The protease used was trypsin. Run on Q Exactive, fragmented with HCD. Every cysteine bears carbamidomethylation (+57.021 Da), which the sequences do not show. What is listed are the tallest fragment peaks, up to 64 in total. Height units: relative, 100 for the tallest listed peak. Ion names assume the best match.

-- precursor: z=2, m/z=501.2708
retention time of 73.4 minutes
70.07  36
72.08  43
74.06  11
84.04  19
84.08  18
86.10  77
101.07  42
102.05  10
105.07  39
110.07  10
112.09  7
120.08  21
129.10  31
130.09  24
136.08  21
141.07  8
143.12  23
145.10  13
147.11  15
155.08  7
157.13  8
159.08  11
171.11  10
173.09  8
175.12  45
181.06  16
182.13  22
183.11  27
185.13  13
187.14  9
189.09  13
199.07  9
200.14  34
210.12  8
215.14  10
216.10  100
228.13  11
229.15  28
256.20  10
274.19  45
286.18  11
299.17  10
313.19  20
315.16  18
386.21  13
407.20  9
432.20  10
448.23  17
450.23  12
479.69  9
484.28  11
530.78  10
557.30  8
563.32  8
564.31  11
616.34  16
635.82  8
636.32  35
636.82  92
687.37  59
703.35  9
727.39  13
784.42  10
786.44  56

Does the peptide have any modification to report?
No, there is none to report.

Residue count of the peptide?
A total of 9 residues.

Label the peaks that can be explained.
175.12	y1
274.19	y2
616.34	y5
687.37	y6
786.44	y7
216.10	b2
315.16	b3
199.07	b2-NH3
299.17	int QVA
72.08	imm. V
84.04	imm. Q-NH3
101.07	imm. Q
112.09	imm. R-NH3

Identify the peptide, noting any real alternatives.
- SQVAQVDVR (prob. 0.98)